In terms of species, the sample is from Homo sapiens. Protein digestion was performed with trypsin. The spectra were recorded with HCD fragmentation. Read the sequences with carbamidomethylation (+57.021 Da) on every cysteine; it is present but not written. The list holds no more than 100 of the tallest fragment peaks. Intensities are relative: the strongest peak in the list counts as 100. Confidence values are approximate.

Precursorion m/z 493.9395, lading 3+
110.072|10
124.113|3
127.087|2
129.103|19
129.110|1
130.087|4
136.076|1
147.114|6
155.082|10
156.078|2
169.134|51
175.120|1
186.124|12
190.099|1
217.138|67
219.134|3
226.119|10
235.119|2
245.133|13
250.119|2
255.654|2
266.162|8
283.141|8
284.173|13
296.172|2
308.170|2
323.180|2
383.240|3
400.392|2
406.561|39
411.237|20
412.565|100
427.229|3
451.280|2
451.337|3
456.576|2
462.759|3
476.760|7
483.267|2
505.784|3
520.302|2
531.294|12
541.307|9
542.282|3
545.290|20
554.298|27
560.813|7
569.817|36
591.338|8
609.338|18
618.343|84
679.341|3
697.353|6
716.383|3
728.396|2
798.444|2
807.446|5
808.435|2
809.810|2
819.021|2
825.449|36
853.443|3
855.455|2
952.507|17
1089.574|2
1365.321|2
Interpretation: IMPGAGKPHAHVHK - 99%
Formula: C66H106N22O15S | Theoretical neutral mass: 1478.7929 Da | Error: +2.6 ppm | Share of listed intensity explained: 62% | Organism: Homo sapiens | Residues the ladder does not order: I1-M2, G6-K7
Assigned peaks: 147.11 is y1+, 284.17 is y2+, 383.24 is y3+, 520.30 is y4+, 591.34 is y5+, 296.17 is y5++, 728.40 is y6+, 825.45 is y7+, 505.78 is y9++, 541.31 is y10++, 569.82 is y11++, 618.34 is y12++, 412.57 is y12+++, 245.13 is b2+, 129.10 is y1-H2O+, 130.09 is y1-NH3+, 266.16 is y2-H2O+, 217.14 is a2+, 226.12 is internal PGA, 283.14 is internal PGAG, 308.17 is internal AHV, 411.24 is internal PGAGK, 542.28 is internal PHAHV, 679.34 is internal PHAHVH, 110.07 is immonium H